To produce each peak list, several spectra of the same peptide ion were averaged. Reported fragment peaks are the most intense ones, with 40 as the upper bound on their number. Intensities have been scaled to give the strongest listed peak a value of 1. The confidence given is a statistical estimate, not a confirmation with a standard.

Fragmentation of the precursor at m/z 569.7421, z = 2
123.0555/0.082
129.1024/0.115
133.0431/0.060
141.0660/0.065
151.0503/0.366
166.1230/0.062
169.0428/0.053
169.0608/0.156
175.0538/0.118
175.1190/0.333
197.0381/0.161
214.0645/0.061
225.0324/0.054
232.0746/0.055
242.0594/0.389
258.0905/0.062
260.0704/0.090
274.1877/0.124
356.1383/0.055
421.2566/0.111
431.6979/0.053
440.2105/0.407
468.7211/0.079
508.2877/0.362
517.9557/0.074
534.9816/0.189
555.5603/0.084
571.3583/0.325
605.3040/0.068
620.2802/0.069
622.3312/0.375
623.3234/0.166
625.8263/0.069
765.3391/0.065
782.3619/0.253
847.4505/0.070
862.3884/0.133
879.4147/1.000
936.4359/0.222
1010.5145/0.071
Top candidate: (+42.01)-C(+57.02)GPC(+57.02)NSFVR
Assignment confidence: almost certain
Not ruled out: nothing close
Modified residues: acetylation on the N-terminus, carbamidomethylation on C1 and carbamidomethylation on C4
Calculated monoisotopic mass: 1137.4695 Da
Explained intensity: 65%
Cleavages seen: 8 of 8
Protein: Keratin, type I cuticular Ha1 (KRT31, Q15323)
Residues: 408-416
Organism: Homo sapiens
Residues the ladder does not order: none
Fragment matches: y1 175.1190; y2 274.1877; y3 421.2566; y4 508.2877; y5 622.3312; y6 782.3619; y7 879.4147; y7^2 440.2105; y8 936.4359; y8^2 468.7211; b2 260.0704; y5-NH3 605.3040; y6-NH3 765.3391; y7-NH3 862.3884; y7-NH3^2 431.6979; b2-H2O 242.0594; a1 175.0538; a2 232.0746; int. PC(+57.02) 258.0905; imm C(cam) 133.0431

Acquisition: Source species: Homo sapiens. Fragmentation | HCD.